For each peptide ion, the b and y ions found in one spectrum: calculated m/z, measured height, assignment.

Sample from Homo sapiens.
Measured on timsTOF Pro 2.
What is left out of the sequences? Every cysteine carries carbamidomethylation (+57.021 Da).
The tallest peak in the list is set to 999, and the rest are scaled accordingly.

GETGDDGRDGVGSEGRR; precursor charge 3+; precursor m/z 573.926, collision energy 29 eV
MZ: 331.172 rel: 554 ann: y6++; MZ: 345.140 rel: 387 ann: b4+; MZ: 380.707 rel: 316 ann: y7++; MZ: 388.242 rel: 419 ann: y3+; MZ: 409.217 rel: 825 ann: y8++; MZ: 460.167 rel: 503 ann: b5+; MZ: 466.731 rel: 999 ann: y9++; MZ: 517.284 rel: 271 ann: y4+
MZ: 573.292 rel: 554 ann: y11++; MZ: 575.194 rel: 342 ann: b6+; MZ: 602.247 rel: 335 ann: b13++; MZ: 604.316 rel: 251 ann: y5+; MZ: 630.806 rel: 909 ann: y12++; MZ: 661.338 rel: 342 ann: y6+; MZ: 688.319 rel: 367 ann: y13++; MZ: 716.830 rel: 380 ann: y14++
MZ: 760.406 rel: 245 ann: y7+; MZ: 767.354 rel: 889 ann: y15++; MZ: 773.330 rel: 374 ann: b16++; MZ: 788.317 rel: 271 ann: b8+; MZ: 817.427 rel: 297 ann: y8+; MZ: 903.344 rel: 354 ann: b9+; MZ: 932.454 rel: 264 ann: y9+; MZ: 960.365 rel: 387 ann: b10+
MZ: 1059.434 rel: 84 ann: b11+

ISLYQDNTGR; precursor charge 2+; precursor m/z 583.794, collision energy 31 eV
MZ: 232.140 rel: 636 ann: y2+; MZ: 447.231 rel: 340 ann: y4+; MZ: 562.258 rel: 416 ann: y5+; MZ: 690.317 rel: 469 ann: y6+; MZ: 720.356 rel: 76 ann: b6+; MZ: 834.399 rel: 999 ann: b7+; MZ: 853.380 rel: 976 ann: y7+; MZ: 966.464 rel: 265 ann: y8+
MZ: 1053.496 rel: 492 ann: y9+

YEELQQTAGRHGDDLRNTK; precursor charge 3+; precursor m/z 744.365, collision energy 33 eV
MZ: 293.113 rel: 629 ann: b2+; MZ: 373.711 rel: 260 ann: y6++; MZ: 422.156 rel: 488 ann: b3+; MZ: 528.265 rel: 787 ann: y9++; MZ: 535.240 rel: 362 ann: b4+; MZ: 588.786 rel: 71 ann: b10++; MZ: 631.389 rel: 747 ann: y5+; MZ: 657.315 rel: 692 ann: b11++
MZ: 663.298 rel: 598 ann: b5+; MZ: 720.869 rel: 606 ann: y13++; MZ: 743.339 rel: 362 ann: b13++; MZ: 746.416 rel: 519 ann: y6+; MZ: 784.898 rel: 496 ann: y14++; MZ: 791.357 rel: 724 ann: b6+; MZ: 800.853 rel: 559 ann: b14++; MZ: 848.927 rel: 511 ann: y15++
MZ: 905.469 rel: 999 ann: y16++; MZ: 918.464 rel: 252 ann: y8+; MZ: 969.991 rel: 417 ann: y17++; MZ: 1034.512 rel: 378 ann: y18++; MZ: 1055.523 rel: 417 ann: y9+

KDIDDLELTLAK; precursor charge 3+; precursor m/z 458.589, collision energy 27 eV
MZ: 244.129 rel: 68 ann: b2+; MZ: 331.234 rel: 164 ann: y3+; MZ: 357.213 rel: 194 ann: b3+; MZ: 432.282 rel: 158 ann: y4+; MZ: 472.240 rel: 245 ann: b4+; MZ: 522.266 rel: 14 ann: b9++; MZ: 545.366 rel: 632 ann: y5+; MZ: 587.267 rel: 999 ann: b5+
MZ: 674.408 rel: 445 ann: y6+; MZ: 700.351 rel: 438 ann: b6+; MZ: 829.394 rel: 170 ann: b7+; MZ: 942.478 rel: 64 ann: b8+

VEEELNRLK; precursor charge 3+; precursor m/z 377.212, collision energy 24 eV
MZ: 322.216 rel: 999 ann: y5++; MZ: 416.298 rel: 333 ann: y3+; MZ: 451.259 rel: 879 ann: y7++; MZ: 515.780 rel: 721 ann: y8++; MZ: 530.341 rel: 490 ann: y4+; MZ: 643.425 rel: 814 ann: y5+; MZ: 772.468 rel: 916 ann: y6+; MZ: 901.510 rel: 166 ann: y7+

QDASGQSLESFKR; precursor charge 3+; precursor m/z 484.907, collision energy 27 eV
MZ: 303.214 rel: 103 ann: y2+; MZ: 315.130 rel: 57 ann: b3+; MZ: 390.224 rel: 125 ann: y6++; MZ: 433.740 rel: 245 ann: y7++; MZ: 450.282 rel: 169 ann: y3+; MZ: 459.183 rel: 79 ann: b5+; MZ: 497.769 rel: 187 ann: y8++; MZ: 526.280 rel: 269 ann: y9++
MZ: 537.314 rel: 458 ann: y4+; MZ: 587.242 rel: 101 ann: b6+; MZ: 605.315 rel: 102 ann: y11++; MZ: 639.802 rel: 79 ann: b12++; MZ: 662.828 rel: 151 ann: y12++; MZ: 666.357 rel: 999 ann: y5+; MZ: 674.274 rel: 108 ann: b7+; MZ: 779.441 rel: 214 ann: y6+
MZ: 787.358 rel: 27 ann: b8+; MZ: 866.473 rel: 307 ann: y7+; MZ: 994.532 rel: 62 ann: y8+; MZ: 1051.553 rel: 84 ann: y9+

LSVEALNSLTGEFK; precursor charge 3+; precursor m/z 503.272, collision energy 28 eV
MZ: 291.150 rel: 793 ann: y5++; MZ: 294.181 rel: 834 ann: y2+; MZ: 480.245 rel: 474 ann: y4+; MZ: 500.271 rel: 598 ann: b5+; MZ: 581.293 rel: 741 ann: y5+; MZ: 613.356 rel: 577 ann: b6+; MZ: 694.377 rel: 453 ann: y6+; MZ: 727.398 rel: 103 ann: b7+
MZ: 781.409 rel: 598 ann: y7+; MZ: 814.430 rel: 999 ann: b8+; MZ: 895.452 rel: 247 ann: y8+; MZ: 1008.536 rel: 773 ann: y9+

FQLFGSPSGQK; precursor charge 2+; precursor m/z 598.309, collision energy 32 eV
MZ: 276.134 rel: 401 ann: b2+; MZ: 389.218 rel: 144 ann: b3+; MZ: 419.225 rel: 473 ann: y4+; MZ: 516.278 rel: 580 ann: y5+; MZ: 603.310 rel: 963 ann: y6+; MZ: 660.331 rel: 759 ann: y7+; MZ: 777.393 rel: 287 ann: b7+; MZ: 807.400 rel: 891 ann: y8+
MZ: 920.484 rel: 999 ann: y9+; MZ: 921.446 rel: 479 ann: b9+; MZ: 1048.542 rel: 161 ann: y10+

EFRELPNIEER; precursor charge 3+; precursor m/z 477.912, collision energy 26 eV
MZ: 304.162 rel: 363 ann: y2+; MZ: 379.196 rel: 438 ann: y6++; MZ: 386.703 rel: 595 ann: b6++; MZ: 433.204 rel: 619 ann: y3+; MZ: 433.219 rel: 215 ann: b3+; MZ: 546.288 rel: 710 ann: y4+; MZ: 562.262 rel: 479 ann: b4+; MZ: 578.309 rel: 512 ann: y9++
MZ: 660.331 rel: 503 ann: y5+; MZ: 675.346 rel: 462 ann: b5+; MZ: 757.384 rel: 669 ann: y6+; MZ: 886.442 rel: 999 ann: b7+

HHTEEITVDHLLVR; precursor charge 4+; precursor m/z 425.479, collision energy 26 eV
MZ: 317.633 rel: 999 ann: b5++; MZ: 319.211 rel: 621 ann: y5++; MZ: 376.724 rel: 189 ann: y6++; MZ: 387.271 rel: 560 ann: y3+; MZ: 476.782 rel: 729 ann: y8++; MZ: 500.355 rel: 823 ann: y4+; MZ: 505.215 rel: 432 ann: b4+; MZ: 634.258 rel: 709 ann: b5+
MZ: 637.414 rel: 378 ann: y5+; MZ: 752.441 rel: 419 ann: y6+; MZ: 762.894 rel: 324 ann: b13++; MZ: 851.510 rel: 324 ann: y7+; MZ: 952.557 rel: 412 ann: y8+

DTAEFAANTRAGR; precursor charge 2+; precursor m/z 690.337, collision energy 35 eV
MZ: 288.119 rel: 652 ann: b3+; MZ: 417.162 rel: 554 ann: b4+; MZ: 560.326 rel: 369 ann: y5+; MZ: 564.230 rel: 261 ann: b5+; MZ: 635.267 rel: 543 ann: b6+; MZ: 674.369 rel: 510 ann: y6+; MZ: 745.406 rel: 760 ann: y7+; MZ: 816.443 rel: 999 ann: y8+
MZ: 820.347 rel: 597 ann: b8+; MZ: 963.512 rel: 554 ann: y9+; MZ: 1077.496 rel: 348 ann: b10+; MZ: 1092.554 rel: 315 ann: y10+; MZ: 1205.555 rel: 597 ann: b12+